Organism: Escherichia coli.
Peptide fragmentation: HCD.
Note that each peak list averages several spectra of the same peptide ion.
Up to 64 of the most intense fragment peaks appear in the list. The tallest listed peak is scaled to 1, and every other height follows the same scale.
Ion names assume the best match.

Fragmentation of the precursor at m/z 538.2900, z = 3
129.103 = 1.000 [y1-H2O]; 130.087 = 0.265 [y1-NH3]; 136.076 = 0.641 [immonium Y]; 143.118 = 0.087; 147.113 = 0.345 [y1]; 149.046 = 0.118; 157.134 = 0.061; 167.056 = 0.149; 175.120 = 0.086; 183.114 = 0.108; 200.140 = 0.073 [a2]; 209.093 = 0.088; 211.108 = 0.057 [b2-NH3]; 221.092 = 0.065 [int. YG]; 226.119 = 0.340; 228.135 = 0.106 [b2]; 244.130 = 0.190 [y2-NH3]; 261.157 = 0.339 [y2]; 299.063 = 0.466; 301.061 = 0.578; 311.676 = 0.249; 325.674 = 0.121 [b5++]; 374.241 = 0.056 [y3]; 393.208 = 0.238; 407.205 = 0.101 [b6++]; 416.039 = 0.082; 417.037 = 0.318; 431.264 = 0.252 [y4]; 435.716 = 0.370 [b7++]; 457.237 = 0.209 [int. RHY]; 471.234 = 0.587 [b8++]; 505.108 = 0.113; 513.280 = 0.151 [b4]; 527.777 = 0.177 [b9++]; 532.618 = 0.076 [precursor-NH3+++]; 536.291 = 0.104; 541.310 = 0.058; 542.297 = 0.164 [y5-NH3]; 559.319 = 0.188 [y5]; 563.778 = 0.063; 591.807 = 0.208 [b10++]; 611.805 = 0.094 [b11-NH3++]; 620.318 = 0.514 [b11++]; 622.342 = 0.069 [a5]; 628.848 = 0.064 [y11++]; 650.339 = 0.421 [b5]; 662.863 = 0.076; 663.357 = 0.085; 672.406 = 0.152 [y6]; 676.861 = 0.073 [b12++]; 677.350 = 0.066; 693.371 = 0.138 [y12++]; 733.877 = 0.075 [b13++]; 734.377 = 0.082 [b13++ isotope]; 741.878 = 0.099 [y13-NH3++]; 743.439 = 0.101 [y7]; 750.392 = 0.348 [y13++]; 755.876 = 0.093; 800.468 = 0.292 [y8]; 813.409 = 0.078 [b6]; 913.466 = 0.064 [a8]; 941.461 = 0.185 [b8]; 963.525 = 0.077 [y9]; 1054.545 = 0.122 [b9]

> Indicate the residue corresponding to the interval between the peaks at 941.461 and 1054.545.
gap=113.084; residue=leucine or isoleucine (L/I); residue mass=113.084

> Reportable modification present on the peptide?
No reportable modification.

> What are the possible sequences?
LNERHYGALQGLNK - near certain

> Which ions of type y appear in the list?
y1, y2, y3, y4, y5, y6, y7, y8, y9, y11, y12 and y13.

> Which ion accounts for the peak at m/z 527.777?
That peak, m/z 527.777, is b9++: the first 9 residues (LNERHYGAL), charge 2+.